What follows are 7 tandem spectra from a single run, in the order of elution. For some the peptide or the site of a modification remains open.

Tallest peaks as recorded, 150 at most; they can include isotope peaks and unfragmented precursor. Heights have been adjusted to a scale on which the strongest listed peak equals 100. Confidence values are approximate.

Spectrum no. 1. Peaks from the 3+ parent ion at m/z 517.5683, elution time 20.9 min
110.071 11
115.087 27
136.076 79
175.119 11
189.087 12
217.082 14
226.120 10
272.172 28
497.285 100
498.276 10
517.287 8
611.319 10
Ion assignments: 136.076 -> imm(Y), 175.119 -> y1, 189.087 -> a2, 217.082 -> b2, 226.120 -> internal-PQ, 272.172 -> y2, 497.285 -> y4
Rank 1: TDVEM(ox)ANYNPQPR
Posterior probability: 0.90
Alternatives: none found
Calculated mass: 1549.6831 Da
Intensity explained: 79%
Bonds covered: 4 of 12
Residues whose order the peaks leave open: T1-D2, V3-N9, P10-Q11

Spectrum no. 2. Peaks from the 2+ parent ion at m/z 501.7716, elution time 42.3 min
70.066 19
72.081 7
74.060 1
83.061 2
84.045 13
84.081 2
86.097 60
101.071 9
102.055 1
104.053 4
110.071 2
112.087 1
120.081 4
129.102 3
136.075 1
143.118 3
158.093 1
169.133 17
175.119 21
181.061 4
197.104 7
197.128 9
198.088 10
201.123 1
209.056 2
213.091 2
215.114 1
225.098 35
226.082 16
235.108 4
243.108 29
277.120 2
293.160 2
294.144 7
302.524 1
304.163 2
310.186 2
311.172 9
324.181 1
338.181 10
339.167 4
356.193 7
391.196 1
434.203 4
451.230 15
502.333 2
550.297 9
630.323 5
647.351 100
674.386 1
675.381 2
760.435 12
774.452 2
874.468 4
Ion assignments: 70.066 -> imm(P), 72.081 -> imm(V), 84.045 -> imm(E-H2O), 86.097 -> imm(L/I), 101.071 -> a1, 102.055 -> imm(E), 112.087 -> imm(R-NH3), 120.081 -> imm(F), 158.093 -> y1-NH3, 169.133 -> internal-PV-CO, 175.119 -> y1, 197.128 -> internal-PV, 215.114 -> a2, 225.098 -> b2-H2O, 226.082 -> b2-NH3, 243.108 -> b2, 277.120 -> internal-FE, 304.163 -> y2, 324.181 -> y5++, 338.181 -> b3-H2O, 339.167 -> b3-NH3, 356.193 -> b3, 434.203 -> y3-NH3, 451.230 -> y3, 550.297 -> y4, 630.323 -> y5-NH3, 647.351 -> y5, 760.435 -> y6
Rank 1: QNIPVFER
Posterior probability: 0.99
Alternatives: none found
Calculated mass: 1001.5294 Da
Intensity explained: 84%
Bonds covered: 6 of 7
Residues whose order the peaks leave open: Q1-N2

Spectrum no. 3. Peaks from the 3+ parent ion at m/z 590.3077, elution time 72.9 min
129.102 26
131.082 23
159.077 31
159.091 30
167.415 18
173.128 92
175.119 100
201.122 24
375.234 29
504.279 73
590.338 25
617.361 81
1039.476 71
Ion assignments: 131.082 -> internal-AS-CO, 159.077 -> internal-AS, 173.128 -> a2, 175.119 -> y1, 201.122 -> b2, 375.234 -> y3, 504.279 -> y4, 617.361 -> y5, 1039.476 -> b10
Rank 1: SLASHLDADEILEVTR
Posterior probability: 0.90
Alternatives: none found
Calculated mass: 1767.9003 Da
Intensity explained: 84%
Bonds covered: 6 of 15
Residues whose order the peaks leave open: S1-L2, A3-E10, V14-T15

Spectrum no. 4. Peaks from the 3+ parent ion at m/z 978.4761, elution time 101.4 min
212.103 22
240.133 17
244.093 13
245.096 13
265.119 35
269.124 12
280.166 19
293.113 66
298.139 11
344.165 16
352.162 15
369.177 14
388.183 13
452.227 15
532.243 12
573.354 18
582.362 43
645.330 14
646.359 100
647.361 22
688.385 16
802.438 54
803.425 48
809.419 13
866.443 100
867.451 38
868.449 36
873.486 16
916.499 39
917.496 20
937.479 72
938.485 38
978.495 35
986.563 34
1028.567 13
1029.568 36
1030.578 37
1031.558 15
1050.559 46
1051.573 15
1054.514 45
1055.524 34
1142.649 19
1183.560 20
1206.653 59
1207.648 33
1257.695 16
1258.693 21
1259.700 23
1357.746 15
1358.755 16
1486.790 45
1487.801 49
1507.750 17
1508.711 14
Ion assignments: 244.093 -> internal-QD, 245.096 -> internal-PM(ox), 265.119 -> a2, 293.113 -> b2, 344.165 -> internal-PM(ox)V, 388.183 -> b3-H2O, 532.243 -> b5-H2O, 582.362 -> y6-CH4SO, 645.330 -> b6-H2O, 646.359 -> y6, 647.361 -> y6 13C, 809.419 -> y7, 866.443 -> y8, 867.451 -> y8 13C, 868.449 -> y8 13C2, 873.486 -> y9-CH4SO, 937.479 -> y9, 938.485 -> y9 13C, 986.563 -> y10-CH4SO, 1050.559 -> y10, 1142.649 -> y12-CH4SO, 1206.653 -> y12, 1207.648 -> y12 13C
Rank 1: EYIGSIDAGFQDAM(ox)NVGVLAGYPM(ox)VGVK
Posterior probability: 0.90
Alternatives: none found
Calculated mass: 2932.3987 Da
Intensity explained: 52%
Bonds covered: 7 of 27
Protein: Elongation factor G (fusA, A0A4Y4B0X9)
Location: 547-574
Residues whose order the peaks leave open: E1-Y2, I3-V16, G17-V18, P23-K28

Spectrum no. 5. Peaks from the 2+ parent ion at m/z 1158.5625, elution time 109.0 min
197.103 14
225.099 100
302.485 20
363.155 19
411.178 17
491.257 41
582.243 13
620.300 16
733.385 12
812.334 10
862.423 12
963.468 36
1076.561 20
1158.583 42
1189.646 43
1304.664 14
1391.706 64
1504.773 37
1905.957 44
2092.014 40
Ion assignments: 197.103 -> a2, 225.099 -> b2, 411.178 -> b3, 491.257 -> y5, 582.243 -> b5, 620.300 -> y6, 733.385 -> y7, 812.334 -> b7, 862.423 -> y8, 963.468 -> y9, 1076.561 -> y10, 1189.646 -> y11, 1304.664 -> y12, 1391.706 -> y13, 1504.773 -> y14, 1905.957 -> y18, 2092.014 -> y19
Rank 1: HSWGNTELSDLLTELEATSGR
Posterior probability: 0.80
Alternatives: SHWGNTELSDLLTELEATSGR (0.15)
The peaks leave doubt about the order of one residue pair.

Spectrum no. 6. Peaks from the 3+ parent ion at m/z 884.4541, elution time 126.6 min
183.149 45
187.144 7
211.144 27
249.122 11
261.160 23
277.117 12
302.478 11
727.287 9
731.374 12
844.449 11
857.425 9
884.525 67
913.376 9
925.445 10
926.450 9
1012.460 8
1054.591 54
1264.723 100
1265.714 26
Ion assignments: 183.149 -> internal-PL-CO, 211.144 -> internal-PL, 249.122 -> a2, 277.117 -> b2, 731.374 -> y6, 844.449 -> y7, 1054.591 -> y9, 1264.723 -> y11
Rank 1: FEPGADDDGVSVVVPLPLLAQIEDR
Posterior probability: 0.60
Alternatives: anything else (0.40)

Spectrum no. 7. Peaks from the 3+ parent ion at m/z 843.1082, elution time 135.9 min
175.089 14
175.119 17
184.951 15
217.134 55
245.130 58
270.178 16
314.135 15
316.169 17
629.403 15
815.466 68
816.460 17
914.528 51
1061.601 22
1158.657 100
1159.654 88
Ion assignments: 175.089 -> a2, 175.119 -> y1, 217.134 -> internal-PF-CO, 245.130 -> internal-PF, 314.135 -> internal-PSE, 316.169 -> b3, 629.403 -> y5, 815.466 -> y7, 914.528 -> y8, 1061.601 -> y9, 1158.657 -> y10, 1159.654 -> y10 13C
Rank 1: AMLAEAAGLDPSELPFVGELIEVR
Posterior probability: 0.90
Alternatives: none found
Calculated mass: 2526.3040 Da
Intensity explained: 92%
Bonds covered: 7 of 23
Residues whose order the peaks leave open: A1-L3, A4-L14, G18-E19, L20-V23

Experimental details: The sample comes from Microbacterium sp. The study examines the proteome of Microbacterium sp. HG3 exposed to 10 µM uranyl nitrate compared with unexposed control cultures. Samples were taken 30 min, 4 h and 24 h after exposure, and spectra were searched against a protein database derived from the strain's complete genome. Conditions of this sample: strain: HG3. The digestion used trypsin. Source instrument: Q Exactive HF.